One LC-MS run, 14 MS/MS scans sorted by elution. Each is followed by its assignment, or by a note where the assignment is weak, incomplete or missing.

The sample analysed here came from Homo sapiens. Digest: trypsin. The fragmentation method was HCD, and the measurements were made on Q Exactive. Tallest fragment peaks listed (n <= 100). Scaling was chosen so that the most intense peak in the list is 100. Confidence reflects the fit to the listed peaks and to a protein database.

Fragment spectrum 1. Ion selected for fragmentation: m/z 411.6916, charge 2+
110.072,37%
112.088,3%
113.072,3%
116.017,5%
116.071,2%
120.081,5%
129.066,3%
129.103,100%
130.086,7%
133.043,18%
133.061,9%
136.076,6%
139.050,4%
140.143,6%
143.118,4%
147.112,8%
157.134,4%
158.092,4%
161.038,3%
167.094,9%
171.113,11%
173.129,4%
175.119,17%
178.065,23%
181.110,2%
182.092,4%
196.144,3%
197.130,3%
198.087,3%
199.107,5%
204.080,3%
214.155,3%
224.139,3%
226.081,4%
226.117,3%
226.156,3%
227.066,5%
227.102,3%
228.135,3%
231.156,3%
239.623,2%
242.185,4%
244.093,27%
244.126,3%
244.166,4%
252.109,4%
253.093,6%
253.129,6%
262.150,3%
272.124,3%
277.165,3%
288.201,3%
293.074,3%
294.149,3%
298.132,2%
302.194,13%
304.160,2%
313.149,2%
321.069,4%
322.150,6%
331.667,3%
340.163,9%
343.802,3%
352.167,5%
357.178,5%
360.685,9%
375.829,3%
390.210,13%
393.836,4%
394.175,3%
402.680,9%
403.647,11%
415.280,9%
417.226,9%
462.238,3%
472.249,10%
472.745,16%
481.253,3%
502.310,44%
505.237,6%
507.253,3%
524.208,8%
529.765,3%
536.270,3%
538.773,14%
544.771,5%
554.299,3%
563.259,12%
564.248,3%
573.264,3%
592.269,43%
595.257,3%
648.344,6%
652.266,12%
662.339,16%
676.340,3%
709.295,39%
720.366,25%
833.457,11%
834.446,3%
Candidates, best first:
1. LGGAGM[+31.9898]ER - weak, 40%
Explained peaks:
  112.088 immonium R-NH3
  143.118 a2+
  158.092 y1-NH3+
  171.113 b2+
  175.119 y1+
  228.135 b3+
  298.132 y5++
  304.160 y2+
  402.680 p-H2O++
  524.208 y4+
  595.257 y5+
  652.266 y6+
  709.295 y7+

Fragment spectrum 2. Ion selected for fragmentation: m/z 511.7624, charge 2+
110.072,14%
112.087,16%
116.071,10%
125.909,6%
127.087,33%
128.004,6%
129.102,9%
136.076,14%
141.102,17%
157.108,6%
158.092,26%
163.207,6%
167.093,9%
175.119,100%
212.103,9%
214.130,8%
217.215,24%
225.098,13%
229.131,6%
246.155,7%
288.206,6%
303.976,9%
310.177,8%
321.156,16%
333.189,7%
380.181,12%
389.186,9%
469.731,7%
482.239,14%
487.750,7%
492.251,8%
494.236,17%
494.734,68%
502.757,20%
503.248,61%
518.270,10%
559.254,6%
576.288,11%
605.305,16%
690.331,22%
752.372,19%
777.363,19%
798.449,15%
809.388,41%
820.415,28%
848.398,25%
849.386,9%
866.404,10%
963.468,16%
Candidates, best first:
1. [+57.0215]-RGFSANSAR - moderate, 70%
Explained peaks:
  112.087 immonium R-NH3
  157.108 y1-H2O+
  158.092 y1-NH3+
  175.119 y1+
  214.130 b1+
  229.131 y2-NH3+
  246.155 y2+
  333.189 y3+
  380.181 b7-H2O++
  389.186 b7++
  502.757 p-H2O++
  503.248 p-NH3++
  518.270 y5+
  559.254 b5-NH3+
  576.288 b5+
  605.305 y6+
  690.331 b6+
  752.372 y7+
  777.363 b7+
  809.388 y8+
  848.398 b8+

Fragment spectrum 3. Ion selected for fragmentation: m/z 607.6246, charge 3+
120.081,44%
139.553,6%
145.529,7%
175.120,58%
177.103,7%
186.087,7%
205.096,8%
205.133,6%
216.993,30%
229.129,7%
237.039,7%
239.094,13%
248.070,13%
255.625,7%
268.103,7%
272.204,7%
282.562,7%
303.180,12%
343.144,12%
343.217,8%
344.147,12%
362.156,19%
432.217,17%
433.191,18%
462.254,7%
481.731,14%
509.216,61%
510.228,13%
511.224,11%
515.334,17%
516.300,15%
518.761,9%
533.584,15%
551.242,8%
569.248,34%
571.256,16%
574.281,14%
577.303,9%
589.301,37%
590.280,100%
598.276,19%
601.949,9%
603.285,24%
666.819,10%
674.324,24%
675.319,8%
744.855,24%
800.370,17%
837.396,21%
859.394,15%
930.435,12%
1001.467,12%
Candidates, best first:
1. FGQGVHH[+57.0215]AAGQAGNEAGR - moderate, 65%
2. FGQGVH[+57.0215]HAAGQAGNEAGR - very weak, 10%
The site of the modification is ambiguous.
Explained peaks (best match):
  120.081 immonium F
  175.120 y1+
  177.103 a2+
  205.096 b2+
  303.180 y3+
  432.217 y4+
  481.731 b9++
  574.281 b11++
  598.276 y12++
  601.949 p-NH3+++
  603.285 y6+
  666.819 y13++
  674.324 y7+
  744.855 y15++
  800.370 y16-NH3++
  837.396 y17++
  859.394 y9+
  930.435 y10+
  1001.467 y11+

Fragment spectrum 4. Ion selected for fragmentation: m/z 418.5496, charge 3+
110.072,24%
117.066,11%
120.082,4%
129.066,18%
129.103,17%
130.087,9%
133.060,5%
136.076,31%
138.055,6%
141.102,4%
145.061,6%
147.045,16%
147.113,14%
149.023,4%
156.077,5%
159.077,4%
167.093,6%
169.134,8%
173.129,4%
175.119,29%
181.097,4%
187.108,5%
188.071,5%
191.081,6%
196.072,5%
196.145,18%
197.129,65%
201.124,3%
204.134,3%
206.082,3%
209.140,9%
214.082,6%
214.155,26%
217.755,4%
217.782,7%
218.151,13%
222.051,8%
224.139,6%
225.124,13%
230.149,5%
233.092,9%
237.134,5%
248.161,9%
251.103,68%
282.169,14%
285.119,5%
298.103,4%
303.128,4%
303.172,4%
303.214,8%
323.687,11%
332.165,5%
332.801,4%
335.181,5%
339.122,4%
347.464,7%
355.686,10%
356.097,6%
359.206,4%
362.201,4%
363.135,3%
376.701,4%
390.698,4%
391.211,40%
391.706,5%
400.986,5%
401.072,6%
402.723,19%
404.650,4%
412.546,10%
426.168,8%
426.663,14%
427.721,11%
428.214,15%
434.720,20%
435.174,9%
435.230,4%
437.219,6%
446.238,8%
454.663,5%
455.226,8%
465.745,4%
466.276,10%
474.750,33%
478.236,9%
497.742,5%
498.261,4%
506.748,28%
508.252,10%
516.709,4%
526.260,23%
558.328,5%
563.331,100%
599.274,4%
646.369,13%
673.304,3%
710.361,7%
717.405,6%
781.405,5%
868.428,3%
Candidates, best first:
1. QIGSSAM[+15.9949]PYKR - very strong, 99%
Explained peaks:
  136.076 immonium Y
  175.119 y1+
  214.155 a2+
  224.139 b2-H2O+
  225.124 b2-NH3+
  282.169 y4++
  303.128 internal GSSA
  303.214 y2+
  323.687 y5-CH4SO++
  355.686 y5++
  359.206 y6-CH4SO++
  391.211 y6++
  402.723 y7-CH4SO++
  412.546 p-H2O+++
  434.720 y7++
  446.238 y8-CH4SO++
  455.226 b5-H2O+
  466.276 y3+
  474.750 y9-CH4SO++
  478.236 y8++
  497.742 y9-H2O++
  506.748 y9++
  526.260 b6-H2O+
  563.331 y4+
  646.369 y5-CH4SO+
  673.304 b7-H2O+
  710.361 y5+
  717.405 y6-CH4SO+
  781.405 y6+
  868.428 y7+

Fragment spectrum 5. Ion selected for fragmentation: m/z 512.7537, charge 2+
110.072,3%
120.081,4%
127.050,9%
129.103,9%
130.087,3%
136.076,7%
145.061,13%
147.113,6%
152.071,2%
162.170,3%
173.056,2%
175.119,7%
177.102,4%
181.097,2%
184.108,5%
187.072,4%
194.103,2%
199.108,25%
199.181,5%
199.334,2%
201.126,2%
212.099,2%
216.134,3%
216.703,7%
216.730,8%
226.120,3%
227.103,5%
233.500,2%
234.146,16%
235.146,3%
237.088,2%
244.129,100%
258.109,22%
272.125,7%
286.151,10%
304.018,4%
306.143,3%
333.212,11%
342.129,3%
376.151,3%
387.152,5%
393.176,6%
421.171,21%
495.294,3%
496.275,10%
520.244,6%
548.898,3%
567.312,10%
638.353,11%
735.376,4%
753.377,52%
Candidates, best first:
1. [+57.0215]-DVDAAYVSK - weak, 50%
2. D[+57.0215]VDAAYVSK - very weak, 35%
The site of the modification is ambiguous.
Explained peaks (best match):
  129.103 y1-H2O+
  130.087 y1-NH3+
  136.076 immonium Y
  145.061 a1+
  147.113 y1+
  173.056 b1+
  187.072 internal DA
  216.134 y2-H2O+
  234.146 y2+
  244.129 a2+
  258.109 internal DAA
  272.125 b2+
  306.143 internal AAY
  333.212 y3+
  387.152 b3+
  421.171 internal DAAY
  496.275 y4+
  567.312 y5+
  638.353 y6+
  735.376 y7-H2O+
  753.377 y7+

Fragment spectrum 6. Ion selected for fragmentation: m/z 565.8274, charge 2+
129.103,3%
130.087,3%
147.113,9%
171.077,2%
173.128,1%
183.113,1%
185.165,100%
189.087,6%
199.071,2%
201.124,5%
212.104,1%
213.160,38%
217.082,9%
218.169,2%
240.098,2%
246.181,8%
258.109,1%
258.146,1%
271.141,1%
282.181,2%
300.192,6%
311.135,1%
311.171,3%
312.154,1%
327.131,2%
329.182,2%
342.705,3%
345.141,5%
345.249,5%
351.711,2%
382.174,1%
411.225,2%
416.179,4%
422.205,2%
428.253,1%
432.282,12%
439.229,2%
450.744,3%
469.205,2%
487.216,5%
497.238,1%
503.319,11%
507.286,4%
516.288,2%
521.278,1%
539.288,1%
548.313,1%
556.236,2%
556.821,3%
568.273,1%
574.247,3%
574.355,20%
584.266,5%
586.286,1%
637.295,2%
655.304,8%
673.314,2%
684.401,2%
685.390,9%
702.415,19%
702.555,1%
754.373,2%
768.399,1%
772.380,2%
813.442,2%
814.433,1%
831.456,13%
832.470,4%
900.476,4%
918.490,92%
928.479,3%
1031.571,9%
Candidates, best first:
1. VLSQ[+0.9840]QAASVVK - very strong, 99%
Explained peaks:
  129.103 y1-H2O+
  130.087 y1-NH3+
  147.113 y1+
  173.128 internal LS-CO
  183.113 internal LS-H2O
  185.165 a2+
  189.087 internal SQ[+0.9840]-CO
  199.071 internal SQ[+0.9840]-H2O
  201.124 internal LS
  213.160 b2+
  217.082 internal SQ[+0.9840]
  246.181 y2+
  258.109 internal Q[+0.9840]Q
  258.146 internal ASV
  271.141 internal QAA
  282.181 b3-H2O+
  300.192 b3+
  327.131 internal SQ[+0.9840]Q-H2O
  329.182 internal AASV
  342.705 y7-H2O++
  345.141 internal SQ[+0.9840]Q
  345.249 y3+
  351.711 y7++
  411.225 b4-H2O+
  416.179 internal SQ[+0.9840]QA
  432.282 y4+
  450.744 y9-H2O++
  503.319 y5+
  507.286 y10-H2O++
  516.288 y10++
  539.288 b5-H2O+
  556.821 p-H2O++
  574.355 y6+
  684.401 y7-H2O+
  685.390 y7-NH3+
  702.415 y7+
  813.442 y8-H2O+
  814.433 y8-NH3+
  831.456 y8+
  900.476 y9-H2O+
  918.490 y9+
  1031.571 y10+

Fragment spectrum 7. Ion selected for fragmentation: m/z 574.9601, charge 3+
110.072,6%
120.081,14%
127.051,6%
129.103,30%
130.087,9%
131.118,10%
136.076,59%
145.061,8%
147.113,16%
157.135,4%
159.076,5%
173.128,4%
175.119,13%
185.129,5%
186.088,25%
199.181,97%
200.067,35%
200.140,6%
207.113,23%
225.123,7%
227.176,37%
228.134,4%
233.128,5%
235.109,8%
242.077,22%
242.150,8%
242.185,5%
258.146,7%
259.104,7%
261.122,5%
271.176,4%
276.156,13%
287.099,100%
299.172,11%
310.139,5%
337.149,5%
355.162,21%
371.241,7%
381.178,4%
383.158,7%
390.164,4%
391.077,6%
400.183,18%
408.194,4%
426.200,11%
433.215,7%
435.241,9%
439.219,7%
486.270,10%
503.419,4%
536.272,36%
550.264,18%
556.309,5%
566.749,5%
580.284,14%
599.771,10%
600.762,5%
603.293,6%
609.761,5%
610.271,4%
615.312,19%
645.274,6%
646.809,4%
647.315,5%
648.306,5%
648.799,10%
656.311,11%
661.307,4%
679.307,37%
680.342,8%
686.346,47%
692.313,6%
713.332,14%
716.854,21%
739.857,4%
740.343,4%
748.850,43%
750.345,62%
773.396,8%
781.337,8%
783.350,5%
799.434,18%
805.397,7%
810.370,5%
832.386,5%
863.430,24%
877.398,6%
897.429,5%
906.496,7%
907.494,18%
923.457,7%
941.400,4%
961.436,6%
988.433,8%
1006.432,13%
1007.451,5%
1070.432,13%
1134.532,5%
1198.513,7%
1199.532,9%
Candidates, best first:
1. LLANLKEM[+15.9949]EEP[+15.9949]FEK - weak, 55%
Explained peaks:
  120.081 immonium F
  129.103 y1-H2O+
  130.087 y1-NH3+
  147.113 y1+
  199.181 a2+
  227.176 b2+
  258.146 y2-H2O+
  276.156 y2+
  299.172 internal LAN
  390.164 internal EP[+15.9949]F
  536.272 y4+
  599.771 y9++
  656.311 y10++
  713.332 y11++
  716.854 y12-CH4SO++
  740.343 y12-NH3++
  748.850 y12++
  773.396 y13-CH4SO++
  805.397 y13++
  877.398 y7-CH4SO+
  941.400 y7+
  1006.432 y8-CH4SO+
  1070.432 y8+
  1134.532 y9-CH4SO+

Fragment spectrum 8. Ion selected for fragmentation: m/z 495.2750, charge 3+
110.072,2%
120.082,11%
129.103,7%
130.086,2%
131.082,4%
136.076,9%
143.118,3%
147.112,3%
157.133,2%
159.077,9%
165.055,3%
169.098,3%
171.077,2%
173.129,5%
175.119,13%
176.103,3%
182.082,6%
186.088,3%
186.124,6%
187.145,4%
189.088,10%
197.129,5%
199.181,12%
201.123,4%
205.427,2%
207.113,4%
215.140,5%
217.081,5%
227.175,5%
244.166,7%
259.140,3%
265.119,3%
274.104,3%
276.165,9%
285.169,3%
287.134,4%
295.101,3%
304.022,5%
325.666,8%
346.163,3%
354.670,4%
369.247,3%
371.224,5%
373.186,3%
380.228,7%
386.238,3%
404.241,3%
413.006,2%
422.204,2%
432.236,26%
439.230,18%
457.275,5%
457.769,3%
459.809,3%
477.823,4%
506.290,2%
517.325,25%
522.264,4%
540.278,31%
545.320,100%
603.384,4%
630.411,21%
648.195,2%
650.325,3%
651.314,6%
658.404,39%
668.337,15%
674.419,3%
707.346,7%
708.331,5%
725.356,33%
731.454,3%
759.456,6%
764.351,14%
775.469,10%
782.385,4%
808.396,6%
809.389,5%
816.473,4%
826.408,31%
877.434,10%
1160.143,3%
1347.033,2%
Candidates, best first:
1. [+57.0215]-RAFIITGQTYTR - moderate, 70%
Explained peaks:
  120.082 immonium F
  131.082 internal TG-CO
  136.076 immonium Y
  159.077 internal TG
  175.119 y1+
  186.088 internal GQ
  187.145 internal IT-CO
  197.129 internal IT-H2O
  199.181 internal II-CO
  215.140 internal IT
  227.175 internal II
  259.140 y2-NH3+
  265.119 internal TY
  276.165 y2+
  285.169 b2+
  287.134 internal TGQ
  325.666 y5-H2O++
  354.670 y6-NH3++
  371.224 b6-H2O++
  380.228 b6++
  404.241 a3+
  422.204 y3-NH3+
  432.236 b3+
  439.230 y3+
  517.325 a4+
  522.264 y4-H2O+
  540.278 y4+
  545.320 b4+
  630.411 a5+
  650.325 y5-H2O+
  651.314 y5-NH3+
  658.404 b5+
  668.337 y5+
  707.346 y6-H2O+
  708.331 y6-NH3+
  725.356 y6+
  731.454 a6+
  759.456 b6+
  808.396 y7-H2O+
  816.473 b7+
  826.408 y7+

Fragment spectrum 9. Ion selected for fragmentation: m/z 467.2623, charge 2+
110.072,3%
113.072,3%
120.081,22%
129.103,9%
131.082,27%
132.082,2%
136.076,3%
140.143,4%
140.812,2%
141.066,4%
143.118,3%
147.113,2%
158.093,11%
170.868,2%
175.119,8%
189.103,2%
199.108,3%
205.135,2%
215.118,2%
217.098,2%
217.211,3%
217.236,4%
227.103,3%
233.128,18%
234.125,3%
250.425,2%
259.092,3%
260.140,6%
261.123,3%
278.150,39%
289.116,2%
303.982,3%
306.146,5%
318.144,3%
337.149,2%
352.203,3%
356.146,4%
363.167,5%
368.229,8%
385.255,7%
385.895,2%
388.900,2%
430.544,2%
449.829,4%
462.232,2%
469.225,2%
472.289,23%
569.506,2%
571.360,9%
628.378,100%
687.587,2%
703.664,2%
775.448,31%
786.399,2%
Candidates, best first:
1. [+57.0215]-TFGVSPLR - strong, 85%
Explained peaks:
  120.081 immonium F
  131.082 a1+
  158.093 y1-NH3+
  175.119 y1+
  278.150 a2+
  306.146 b2+
  363.167 b3+
  368.229 y3-NH3+
  385.255 y3+
  462.232 b4+
  472.289 y4+
  571.360 y5+
  628.378 y6+
  775.448 y7+

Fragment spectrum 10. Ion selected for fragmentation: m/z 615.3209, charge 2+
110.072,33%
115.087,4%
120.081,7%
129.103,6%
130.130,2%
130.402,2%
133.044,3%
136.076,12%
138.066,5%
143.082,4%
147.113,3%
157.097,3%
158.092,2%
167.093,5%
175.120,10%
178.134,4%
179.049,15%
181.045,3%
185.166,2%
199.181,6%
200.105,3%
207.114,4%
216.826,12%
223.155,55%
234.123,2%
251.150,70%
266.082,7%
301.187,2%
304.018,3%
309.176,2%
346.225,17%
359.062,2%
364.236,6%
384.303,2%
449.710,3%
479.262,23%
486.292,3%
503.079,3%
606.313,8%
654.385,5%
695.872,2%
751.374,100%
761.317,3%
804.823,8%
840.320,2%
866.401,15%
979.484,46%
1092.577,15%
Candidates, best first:
1. HLLDPSSFTGR - very strong, 99%
Explained peaks:
  110.072 immonium H
  120.081 immonium F
  158.092 y1-NH3+
  175.120 y1+
  223.155 a2+
  251.150 b2+
  346.225 b3-H2O+
  364.236 b3+
  479.262 b4+
  606.313 p-H2O++
  751.374 y7+
  866.401 y8+
  979.484 y9+
  1092.577 y10+

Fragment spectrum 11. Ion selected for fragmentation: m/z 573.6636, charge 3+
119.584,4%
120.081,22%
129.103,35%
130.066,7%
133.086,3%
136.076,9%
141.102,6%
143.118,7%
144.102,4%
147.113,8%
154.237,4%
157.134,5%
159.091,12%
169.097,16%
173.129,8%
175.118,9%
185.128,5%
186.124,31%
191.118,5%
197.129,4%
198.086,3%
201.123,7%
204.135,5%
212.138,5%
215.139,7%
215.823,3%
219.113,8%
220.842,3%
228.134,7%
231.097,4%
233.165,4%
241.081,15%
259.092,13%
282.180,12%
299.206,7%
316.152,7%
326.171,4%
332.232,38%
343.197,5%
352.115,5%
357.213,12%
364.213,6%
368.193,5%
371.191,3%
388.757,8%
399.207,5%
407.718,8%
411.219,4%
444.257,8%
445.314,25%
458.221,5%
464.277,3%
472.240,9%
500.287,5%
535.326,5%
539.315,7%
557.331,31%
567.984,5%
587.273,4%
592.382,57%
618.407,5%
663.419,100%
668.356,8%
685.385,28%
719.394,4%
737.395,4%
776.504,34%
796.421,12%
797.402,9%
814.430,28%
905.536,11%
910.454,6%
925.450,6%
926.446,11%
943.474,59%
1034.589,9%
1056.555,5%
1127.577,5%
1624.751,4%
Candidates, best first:
1. KVESLQEEIAFLK[+57.0215]K - weak, 50%
2. KVESLQEEIAFLKK[+57.0215] - very weak, 25%
The site of the modification is ambiguous.
Explained peaks (best match):
  120.081 immonium F
  129.103 y1-H2O+
  147.113 y1+
  157.134 internal IA-CO
  173.129 internal SL-CO
  185.128 internal IA
  191.118 internal AF-CO
  201.123 internal SL
  219.113 internal AF
  231.097 internal EE-CO
  241.081 internal EE-H2O
  259.092 internal EE
  299.206 internal LK[+57.0215]
  316.152 internal VES
  332.232 y2+
  343.197 b6++
  357.213 b3+
  371.191 internal LQE
  388.757 y6++
  399.207 b7-NH3++
  407.718 b7++
  445.314 y3+
  472.240 b8++
  539.315 b5-H2O+
  557.331 b5+
  567.984 p-NH3+++
  592.382 y4+
  663.419 y5+
  668.356 b6-NH3+
  685.385 b6+
  737.395 y12-H2O++
  776.504 y6+
  796.421 b7-H2O+
  797.402 b7-NH3+
  814.430 b7+
  905.536 y7+
  926.446 b8-NH3+
  943.474 b8+
  1034.589 y8+
  1056.555 b9+

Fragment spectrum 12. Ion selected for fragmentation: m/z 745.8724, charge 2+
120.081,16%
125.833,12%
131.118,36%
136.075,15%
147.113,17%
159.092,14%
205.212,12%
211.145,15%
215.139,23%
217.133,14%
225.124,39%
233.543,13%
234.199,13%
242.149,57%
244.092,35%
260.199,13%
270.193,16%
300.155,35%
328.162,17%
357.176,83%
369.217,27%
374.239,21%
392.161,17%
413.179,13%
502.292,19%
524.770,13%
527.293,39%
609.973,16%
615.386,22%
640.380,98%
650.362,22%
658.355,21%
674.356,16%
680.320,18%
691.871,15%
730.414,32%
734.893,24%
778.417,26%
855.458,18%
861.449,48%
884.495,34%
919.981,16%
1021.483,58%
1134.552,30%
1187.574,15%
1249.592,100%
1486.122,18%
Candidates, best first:
1. IQDLC[+57.0215]MDLQNLK - very strong, 99%
Explained peaks:
  147.113 y1+
  225.124 b2-NH3+
  242.149 b2+
  244.092 internal QD
  260.199 y2+
  357.176 b3+
  374.239 y3+
  502.292 y4+
  615.386 y5+
  680.320 y11-H2O++
  730.414 y6+
  861.449 y7+
  1021.483 y8+
  1134.552 y9+
  1249.592 y10+

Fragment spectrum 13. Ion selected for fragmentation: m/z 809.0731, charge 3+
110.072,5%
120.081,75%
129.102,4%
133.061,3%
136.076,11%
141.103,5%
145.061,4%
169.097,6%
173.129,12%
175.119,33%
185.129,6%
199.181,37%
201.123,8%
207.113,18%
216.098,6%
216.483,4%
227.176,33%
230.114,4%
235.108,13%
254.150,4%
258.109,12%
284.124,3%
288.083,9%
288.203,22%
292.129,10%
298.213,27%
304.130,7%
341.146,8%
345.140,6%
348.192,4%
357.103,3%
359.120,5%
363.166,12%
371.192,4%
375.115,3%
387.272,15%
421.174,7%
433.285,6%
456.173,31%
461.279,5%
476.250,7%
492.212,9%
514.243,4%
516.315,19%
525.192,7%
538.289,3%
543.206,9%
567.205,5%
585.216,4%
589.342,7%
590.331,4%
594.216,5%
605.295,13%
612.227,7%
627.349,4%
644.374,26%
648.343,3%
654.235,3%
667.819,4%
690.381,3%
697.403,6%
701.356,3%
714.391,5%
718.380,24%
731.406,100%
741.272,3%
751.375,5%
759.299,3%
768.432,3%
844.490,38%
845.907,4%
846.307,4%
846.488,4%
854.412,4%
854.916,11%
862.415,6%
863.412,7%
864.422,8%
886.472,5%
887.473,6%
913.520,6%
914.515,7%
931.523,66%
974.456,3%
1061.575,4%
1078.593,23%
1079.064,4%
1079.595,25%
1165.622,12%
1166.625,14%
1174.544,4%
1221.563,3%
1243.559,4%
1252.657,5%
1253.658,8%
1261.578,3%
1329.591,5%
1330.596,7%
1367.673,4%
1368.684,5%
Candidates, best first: unidentified

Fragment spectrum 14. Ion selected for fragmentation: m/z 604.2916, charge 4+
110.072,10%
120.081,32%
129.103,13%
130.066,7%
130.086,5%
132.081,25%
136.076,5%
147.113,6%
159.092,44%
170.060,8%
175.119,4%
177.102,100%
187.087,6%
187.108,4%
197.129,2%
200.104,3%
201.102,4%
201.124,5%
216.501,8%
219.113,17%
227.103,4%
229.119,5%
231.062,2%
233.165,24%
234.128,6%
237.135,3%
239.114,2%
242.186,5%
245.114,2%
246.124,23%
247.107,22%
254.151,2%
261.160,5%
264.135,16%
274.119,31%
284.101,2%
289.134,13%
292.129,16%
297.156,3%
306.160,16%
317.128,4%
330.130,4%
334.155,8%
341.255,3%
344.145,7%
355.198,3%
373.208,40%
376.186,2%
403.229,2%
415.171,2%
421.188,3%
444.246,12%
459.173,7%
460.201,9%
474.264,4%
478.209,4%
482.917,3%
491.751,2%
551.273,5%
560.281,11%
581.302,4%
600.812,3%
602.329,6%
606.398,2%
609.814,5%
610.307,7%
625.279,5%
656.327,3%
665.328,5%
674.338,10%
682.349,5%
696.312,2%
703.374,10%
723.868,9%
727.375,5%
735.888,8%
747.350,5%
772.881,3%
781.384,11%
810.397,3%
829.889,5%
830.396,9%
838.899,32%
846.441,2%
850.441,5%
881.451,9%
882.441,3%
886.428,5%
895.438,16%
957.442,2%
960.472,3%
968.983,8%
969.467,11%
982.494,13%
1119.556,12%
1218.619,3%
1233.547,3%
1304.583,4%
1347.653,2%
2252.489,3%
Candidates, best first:
1. [+57.0215]-FSWFIDDVEVHTAQTHAPEK - moderate, 65%
Explained peaks:
  110.072 immonium H
  120.081 immonium F
  129.103 y1-H2O+
  130.066 y2-NH3++
  130.086 y1-NH3+
  147.113 y1+
  159.092 immonium W
  177.102 a1+
  187.108 y3++
  200.104 internal AQ
  201.124 internal ID-CO
  227.103 internal PE
  229.119 internal ID
  231.062 internal DD
  233.165 internal FI-CO
  237.135 internal VH
  239.114 internal HT
  261.160 internal FI
  264.135 a2+
  274.119 b2-H2O+
  292.129 b2+
  306.160 internal WF-CO
  330.130 internal DDV
  334.155 internal WF
  344.145 internal IDD
  355.198 y3-H2O+
  373.208 y3+
  376.186 internal FID
  421.188 internal SWF
  444.246 y4+
  459.173 internal DDVE
  460.201 b3-H2O+
  478.209 b3+
  482.917 y13+++
  491.751 y9++
  551.273 y10-H2O++
  560.281 y10++
  581.302 y5+
  600.812 y11-H2O++
  609.814 y11++
  625.279 b4+
  665.328 y6-NH3+
  674.338 y12++
  682.349 y6+
  723.868 y13++
  772.881 y14-NH3++
  781.384 y14++
  829.889 y15-H2O++
  830.396 y15-NH3++
  838.899 y15++
  881.451 y8+
  886.428 y16-H2O++
  895.438 y16++
  960.472 y17-NH3++
  968.983 y17++
  982.494 y9+
  1119.556 y10+
  1218.619 y11+
  1347.653 y12+